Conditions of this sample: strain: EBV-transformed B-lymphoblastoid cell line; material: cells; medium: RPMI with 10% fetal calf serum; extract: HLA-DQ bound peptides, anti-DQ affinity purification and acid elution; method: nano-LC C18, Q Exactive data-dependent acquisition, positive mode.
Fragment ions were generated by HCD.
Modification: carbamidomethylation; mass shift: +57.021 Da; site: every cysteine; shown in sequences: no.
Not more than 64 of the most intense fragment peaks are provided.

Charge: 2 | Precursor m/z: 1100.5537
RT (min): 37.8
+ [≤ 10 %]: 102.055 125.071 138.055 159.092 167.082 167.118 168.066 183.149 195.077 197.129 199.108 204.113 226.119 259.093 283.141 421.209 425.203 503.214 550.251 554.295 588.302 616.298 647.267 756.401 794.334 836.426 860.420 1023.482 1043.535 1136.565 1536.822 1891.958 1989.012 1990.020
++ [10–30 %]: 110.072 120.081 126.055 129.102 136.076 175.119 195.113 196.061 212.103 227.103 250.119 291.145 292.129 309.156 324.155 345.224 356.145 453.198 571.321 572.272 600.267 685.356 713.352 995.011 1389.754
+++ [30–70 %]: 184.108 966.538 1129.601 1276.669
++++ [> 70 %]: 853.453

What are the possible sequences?
NPPPEEFLFYLPGQPEGIR, probability 99%

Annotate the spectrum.
  175.12 y1
  345.22 y3
  571.32 y5
  756.40 y7
  853.45 y8
  966.54 y9
  1129.60 y10
  1276.67 y11
  1389.75 y12
  1536.82 y13
  1891.96 y16
  1989.01 y17
  995.01 y17++
  1043.54 y18++
  212.10 b2
  309.16 b3
  554.30 y5-NH3
  836.43 y8-NH3
  195.08 b2-NH3
  291.15 b3-H2O
  292.13 b3-NH3
  647.27 b6-NH3
  794.33 b7-NH3
  184.11 a2
  167.12 int. PP-CO
  195.11 int. PP
  199.11 int. PE-CO
  226.12 int. QP
  227.10 int. PE
  259.09 int. EE
  283.14 int. PGQ
  324.16 int. PPE
  356.15 int. PEE
  421.21 int. PPPE
  453.20 int. PPEE
  503.21 int. PEEF
  550.25 int. PPPEE
  600.27 int. PPEEF
  616.30 int. PEEFL
  713.35 int. PPEEFL
  102.06 immonium E
  120.08 immonium F
  136.08 immonium Y
  1990.02 y17 isotope

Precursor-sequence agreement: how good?
The calculated m/z comes out at 1100.5573, for an error of -3.3 ppm.

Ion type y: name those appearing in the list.
y1, y3, y5, y7, y8, y9, y10, y11, y12, y13, y16, y17 and y18.

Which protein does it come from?
CD166 antigen (ALCAM, Q13740), residues 275 to 293.